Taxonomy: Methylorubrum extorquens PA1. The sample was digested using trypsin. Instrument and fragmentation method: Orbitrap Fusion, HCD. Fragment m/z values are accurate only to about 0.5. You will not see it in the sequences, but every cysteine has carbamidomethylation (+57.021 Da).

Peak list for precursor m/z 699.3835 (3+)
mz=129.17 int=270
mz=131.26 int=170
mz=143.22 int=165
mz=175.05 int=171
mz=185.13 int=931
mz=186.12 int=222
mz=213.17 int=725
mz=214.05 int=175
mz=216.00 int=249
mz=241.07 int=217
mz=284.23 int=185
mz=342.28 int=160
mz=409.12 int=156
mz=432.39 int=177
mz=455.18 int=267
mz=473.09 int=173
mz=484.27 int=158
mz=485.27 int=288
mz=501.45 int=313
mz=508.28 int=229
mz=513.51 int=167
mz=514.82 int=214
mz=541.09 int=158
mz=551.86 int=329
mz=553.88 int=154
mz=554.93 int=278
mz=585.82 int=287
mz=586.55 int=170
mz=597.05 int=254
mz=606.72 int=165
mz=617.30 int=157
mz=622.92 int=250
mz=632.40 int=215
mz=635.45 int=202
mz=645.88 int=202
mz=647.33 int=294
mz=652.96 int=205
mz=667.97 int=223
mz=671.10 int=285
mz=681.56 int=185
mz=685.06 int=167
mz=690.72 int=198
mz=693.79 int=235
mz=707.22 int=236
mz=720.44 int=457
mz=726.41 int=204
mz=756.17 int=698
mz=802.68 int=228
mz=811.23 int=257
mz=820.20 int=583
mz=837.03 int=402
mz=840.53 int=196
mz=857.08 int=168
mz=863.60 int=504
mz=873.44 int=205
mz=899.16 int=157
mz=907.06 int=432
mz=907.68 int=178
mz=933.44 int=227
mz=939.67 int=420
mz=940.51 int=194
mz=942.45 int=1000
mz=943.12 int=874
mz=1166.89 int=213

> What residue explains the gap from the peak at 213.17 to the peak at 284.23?
The spacing comes out at 71.06. That corresponds to alanine (A), residue mass 71.04.

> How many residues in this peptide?
Length: 21 residues.

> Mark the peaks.
485.27 y4, 939.67 y8, 685.06 y13++, 720.44 y14++, 756.17 y15++, 820.20 y16++, 863.60 y17++, 907.06 y18++, 942.45 y19++, 213.17 b2, 284.23 b3, 129.17 y1-H2O, 185.13 a2, 940.51 y8 13C

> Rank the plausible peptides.
LVASSQAASDGGLPTKQPQIK
Probability: 99%

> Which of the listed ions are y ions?
y4, y8, y13, y14, y15, y16, y17, y18 and y19.

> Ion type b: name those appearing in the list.
b2 and b3.

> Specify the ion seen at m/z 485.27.
m/z 485.27, ion y4, the last 4 residues (PQIK), charge 1+.